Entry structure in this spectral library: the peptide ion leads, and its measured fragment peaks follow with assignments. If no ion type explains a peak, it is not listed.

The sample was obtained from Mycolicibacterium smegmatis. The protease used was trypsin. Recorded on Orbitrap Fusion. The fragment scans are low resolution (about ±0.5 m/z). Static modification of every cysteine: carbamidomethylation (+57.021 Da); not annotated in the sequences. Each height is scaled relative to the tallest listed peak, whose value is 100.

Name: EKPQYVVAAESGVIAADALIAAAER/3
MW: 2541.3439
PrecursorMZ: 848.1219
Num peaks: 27
136.08 16 imm. Y
175.11 54 y1+
240.17 29 b2-H2O+
258.13 22 b2+
375.19 25 y3+
446.28 53 y4+
447.26 17 y4+ isotope
493.93 17 b9++
517.31 89 y5+
518.29 24 y5+ isotope
558.31 17 b10++
593.08 17 y12++
630.48 93 y6+ or b12++
743.44 54 y7+
744.48 30 y7+ isotope
814.52 53 y8+
844.47 19 b7+
911.48 32 y9-H2O+
929.47 64 y9+
986.55 17 b9+
1000.59 100 y10+
1001.61 64 y10+ isotope
1071.57 87 y11+
1097.63 27 b10-H2O+
1184.71 43 y12+ or b24++
1259.66 21 b12+
1260.75 16 b12+ isotope
Est. probability: 0.99

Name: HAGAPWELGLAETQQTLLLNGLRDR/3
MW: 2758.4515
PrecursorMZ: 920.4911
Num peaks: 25
175.11 11 y1+
181.11 16 a2+
209.14 32 b2+
248.07 11 b3-H2O+
266.13 17 b3+
272.14 3 y2-H2O+
337.20 32 b4+
552.26 4 b11++
598.36 4 y5-H2O+
616.33 5 y5+
713.46 5 y6-NH3+
864.62 8 y15++
914.79 10 precursor-H2O+++
949.78 16 y17++
1006.32 26 y18++
1032.43 5 b10+
1052.70 4 y9-NH3+
1070.77 12 y19++
1203.43 9 y21-H2O++
1212.46 100 y21++
1226.86 8 b23-H2O++
1247.94 8 y22++
1276.46 59 y23++
1281.79 4 y11-NH3+
1311.90 26 y24++
Est. probability: 0.99

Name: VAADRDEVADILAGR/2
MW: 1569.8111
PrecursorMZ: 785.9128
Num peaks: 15
143.12 22 a2+
171.15 18 b2+
175.09 81 y1+
232.16 21 y2+
303.10 22 y3+
339.24 14 b4-H2O+
416.34 32 y4+
529.38 75 y5+
530.27 36 y5+ isotope
608.05 97 y11++
715.52 19 y7+
814.46 34 y8+
1042.46 100 b10+
1043.47 29 b10+ isotope
1155.62 14 b11+
Est. probability: 0.99

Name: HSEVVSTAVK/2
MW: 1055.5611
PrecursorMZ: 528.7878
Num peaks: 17
129.11 85 y1-H2O+
147.09 100 y1+
197.17 18 a2+
225.10 68 b2+
228.08 18 y2-H2O+
246.16 42 y2+
317.29 20 y3+
425.23 24 a4+
453.21 58 b4+
505.34 26 y5+
519.64 32 precursor-H2O++
552.20 34 b5+
740.35 12 b7+
811.43 28 b8+
812.48 16 b8+ isotope
832.41 27 y8+
919.51 40 y9+
Est. probability: 0.99